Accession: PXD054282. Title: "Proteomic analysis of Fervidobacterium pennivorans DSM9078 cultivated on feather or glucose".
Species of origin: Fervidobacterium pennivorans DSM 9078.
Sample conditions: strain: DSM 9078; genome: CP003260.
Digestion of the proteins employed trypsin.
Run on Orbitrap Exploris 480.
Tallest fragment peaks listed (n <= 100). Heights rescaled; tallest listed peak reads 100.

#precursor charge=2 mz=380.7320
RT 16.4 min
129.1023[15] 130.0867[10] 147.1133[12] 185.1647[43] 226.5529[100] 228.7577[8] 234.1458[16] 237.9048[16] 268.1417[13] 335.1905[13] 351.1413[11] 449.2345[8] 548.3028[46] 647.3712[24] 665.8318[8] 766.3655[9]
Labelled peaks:
y1-H2O	129.1023
y1-NH3	130.0867
y1	147.1133
a2	185.1647
y2	234.1458
y3	335.1905
y4	449.2345
y5	548.3028
y6	647.3712
First choice: IVVNTSK - very strong, 99%
Calculated mass: 759.4491 Da | Precursor mass error: +0.5 ppm | Share of listed intensity explained: 53% | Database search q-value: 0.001 | Protein match: O-glycosyl hydrolase (Ferpe_0453, H9UAQ0) | Residues: 82-88 | Protein's organism: Fervidobacterium pennivorans | Measured neutral mass: 759.449 Da | Residues the ladder does not order: none